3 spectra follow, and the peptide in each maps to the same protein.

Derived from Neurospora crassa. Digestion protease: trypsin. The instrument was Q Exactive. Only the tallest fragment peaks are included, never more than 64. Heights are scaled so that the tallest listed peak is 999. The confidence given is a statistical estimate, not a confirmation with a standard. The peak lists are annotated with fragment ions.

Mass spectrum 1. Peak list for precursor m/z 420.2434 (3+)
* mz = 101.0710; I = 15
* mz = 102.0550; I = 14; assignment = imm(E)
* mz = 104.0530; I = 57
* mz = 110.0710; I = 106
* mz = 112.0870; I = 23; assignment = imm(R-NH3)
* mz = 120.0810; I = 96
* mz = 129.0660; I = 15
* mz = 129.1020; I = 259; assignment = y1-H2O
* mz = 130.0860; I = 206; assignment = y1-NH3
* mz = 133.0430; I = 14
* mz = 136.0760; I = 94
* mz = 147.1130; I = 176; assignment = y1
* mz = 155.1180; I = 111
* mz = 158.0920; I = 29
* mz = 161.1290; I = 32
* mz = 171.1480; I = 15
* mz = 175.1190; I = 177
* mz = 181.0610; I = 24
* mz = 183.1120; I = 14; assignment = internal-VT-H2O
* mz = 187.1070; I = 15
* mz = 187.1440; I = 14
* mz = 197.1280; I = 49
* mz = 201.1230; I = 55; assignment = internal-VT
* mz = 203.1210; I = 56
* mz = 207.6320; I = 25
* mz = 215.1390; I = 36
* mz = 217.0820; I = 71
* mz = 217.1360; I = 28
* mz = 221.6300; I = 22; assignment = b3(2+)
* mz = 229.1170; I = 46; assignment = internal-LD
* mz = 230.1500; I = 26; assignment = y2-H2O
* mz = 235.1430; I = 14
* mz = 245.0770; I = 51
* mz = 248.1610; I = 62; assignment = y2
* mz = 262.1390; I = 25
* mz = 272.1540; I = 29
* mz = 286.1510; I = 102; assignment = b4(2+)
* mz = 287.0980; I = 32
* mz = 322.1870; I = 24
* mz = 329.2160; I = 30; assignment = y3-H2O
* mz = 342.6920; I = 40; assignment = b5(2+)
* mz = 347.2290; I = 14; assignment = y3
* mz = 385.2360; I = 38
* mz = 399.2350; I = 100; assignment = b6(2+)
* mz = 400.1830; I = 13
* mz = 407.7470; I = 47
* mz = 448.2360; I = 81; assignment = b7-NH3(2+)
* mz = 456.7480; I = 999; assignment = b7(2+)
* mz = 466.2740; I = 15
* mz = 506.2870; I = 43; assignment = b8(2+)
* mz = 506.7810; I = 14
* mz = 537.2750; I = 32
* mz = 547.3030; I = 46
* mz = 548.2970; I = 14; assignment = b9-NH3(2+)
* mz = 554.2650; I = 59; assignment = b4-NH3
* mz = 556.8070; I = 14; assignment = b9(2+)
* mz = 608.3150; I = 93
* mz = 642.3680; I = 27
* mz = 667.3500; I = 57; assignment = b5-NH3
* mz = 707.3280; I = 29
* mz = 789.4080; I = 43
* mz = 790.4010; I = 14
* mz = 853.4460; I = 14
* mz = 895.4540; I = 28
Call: RREELLDVTK - 99%

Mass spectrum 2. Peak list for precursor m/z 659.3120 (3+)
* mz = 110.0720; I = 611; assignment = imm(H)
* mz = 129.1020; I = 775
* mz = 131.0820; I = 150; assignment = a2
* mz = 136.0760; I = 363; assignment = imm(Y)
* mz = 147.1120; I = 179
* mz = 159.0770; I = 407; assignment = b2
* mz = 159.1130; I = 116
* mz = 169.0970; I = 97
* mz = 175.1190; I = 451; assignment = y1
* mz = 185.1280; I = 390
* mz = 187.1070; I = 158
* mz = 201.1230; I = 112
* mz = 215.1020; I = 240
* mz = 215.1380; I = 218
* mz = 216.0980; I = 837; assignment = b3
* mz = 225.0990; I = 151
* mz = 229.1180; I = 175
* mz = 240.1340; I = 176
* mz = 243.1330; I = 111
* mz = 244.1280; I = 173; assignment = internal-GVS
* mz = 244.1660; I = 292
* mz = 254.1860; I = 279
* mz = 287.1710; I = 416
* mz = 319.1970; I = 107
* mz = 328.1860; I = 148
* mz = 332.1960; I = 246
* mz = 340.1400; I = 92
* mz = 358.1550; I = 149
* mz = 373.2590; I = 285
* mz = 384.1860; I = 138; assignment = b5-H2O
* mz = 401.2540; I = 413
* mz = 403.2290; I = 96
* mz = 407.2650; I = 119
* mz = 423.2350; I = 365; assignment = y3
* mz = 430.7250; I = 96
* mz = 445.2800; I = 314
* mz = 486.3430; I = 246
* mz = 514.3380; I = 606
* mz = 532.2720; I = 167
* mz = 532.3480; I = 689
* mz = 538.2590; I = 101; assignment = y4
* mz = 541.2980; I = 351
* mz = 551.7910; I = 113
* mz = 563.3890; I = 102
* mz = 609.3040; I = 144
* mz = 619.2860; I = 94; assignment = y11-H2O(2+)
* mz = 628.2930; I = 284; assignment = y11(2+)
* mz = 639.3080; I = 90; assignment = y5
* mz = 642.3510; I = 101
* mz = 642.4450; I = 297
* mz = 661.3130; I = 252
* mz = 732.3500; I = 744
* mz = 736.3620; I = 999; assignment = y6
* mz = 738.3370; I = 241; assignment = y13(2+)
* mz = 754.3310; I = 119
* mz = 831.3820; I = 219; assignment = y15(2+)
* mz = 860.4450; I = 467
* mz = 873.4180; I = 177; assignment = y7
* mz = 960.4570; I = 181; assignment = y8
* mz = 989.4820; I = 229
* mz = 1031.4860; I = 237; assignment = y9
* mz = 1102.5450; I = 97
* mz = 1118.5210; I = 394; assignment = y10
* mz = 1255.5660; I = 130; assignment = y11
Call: TGGVSVGYHSASHPTDFTR - 99%

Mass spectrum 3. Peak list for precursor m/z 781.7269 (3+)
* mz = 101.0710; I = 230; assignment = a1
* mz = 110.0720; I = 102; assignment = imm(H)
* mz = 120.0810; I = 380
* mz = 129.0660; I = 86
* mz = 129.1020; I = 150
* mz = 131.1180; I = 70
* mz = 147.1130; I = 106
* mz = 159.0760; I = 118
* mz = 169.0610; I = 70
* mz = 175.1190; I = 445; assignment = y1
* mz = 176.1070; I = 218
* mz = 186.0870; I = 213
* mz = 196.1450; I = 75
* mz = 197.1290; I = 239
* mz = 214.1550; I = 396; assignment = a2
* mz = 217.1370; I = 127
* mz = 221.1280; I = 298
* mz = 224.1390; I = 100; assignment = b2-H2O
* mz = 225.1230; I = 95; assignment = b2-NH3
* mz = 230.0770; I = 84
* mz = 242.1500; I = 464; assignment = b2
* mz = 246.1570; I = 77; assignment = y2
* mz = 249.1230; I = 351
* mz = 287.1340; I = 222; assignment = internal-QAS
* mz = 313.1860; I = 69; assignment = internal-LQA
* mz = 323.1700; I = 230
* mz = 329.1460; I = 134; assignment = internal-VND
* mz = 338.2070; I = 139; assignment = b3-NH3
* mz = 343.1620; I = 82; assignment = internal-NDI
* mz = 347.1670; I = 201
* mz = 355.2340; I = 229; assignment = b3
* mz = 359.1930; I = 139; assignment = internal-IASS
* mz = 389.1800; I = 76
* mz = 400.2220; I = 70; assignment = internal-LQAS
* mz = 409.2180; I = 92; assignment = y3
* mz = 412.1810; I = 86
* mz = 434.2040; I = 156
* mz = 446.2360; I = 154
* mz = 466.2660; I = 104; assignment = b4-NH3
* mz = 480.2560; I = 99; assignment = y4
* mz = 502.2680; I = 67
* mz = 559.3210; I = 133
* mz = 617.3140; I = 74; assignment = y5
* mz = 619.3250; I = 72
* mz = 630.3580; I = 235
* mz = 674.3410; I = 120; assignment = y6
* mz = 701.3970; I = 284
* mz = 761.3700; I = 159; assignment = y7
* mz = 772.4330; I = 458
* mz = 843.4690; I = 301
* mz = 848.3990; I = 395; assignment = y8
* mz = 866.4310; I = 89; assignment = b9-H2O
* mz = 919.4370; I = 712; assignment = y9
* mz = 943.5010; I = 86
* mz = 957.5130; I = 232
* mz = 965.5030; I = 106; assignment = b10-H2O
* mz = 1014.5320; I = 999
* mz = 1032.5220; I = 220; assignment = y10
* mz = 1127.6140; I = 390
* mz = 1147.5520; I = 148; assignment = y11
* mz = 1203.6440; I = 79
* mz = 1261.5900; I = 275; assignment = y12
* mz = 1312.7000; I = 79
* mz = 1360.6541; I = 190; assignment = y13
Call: QLLQASADGVVNDIASSGHAYAR - 99%

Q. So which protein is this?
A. Presequence protease, mitochondrial (cym-1, Q7S7C0).

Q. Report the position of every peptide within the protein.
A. TGGVSVGYHSASHPTDFTR (635-653), QLLQASADGVVNDIASSGHAYAR (696-718), RREELLDVTK (956-965).

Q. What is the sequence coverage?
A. Coverage: 52 of 1012 residues, 5%.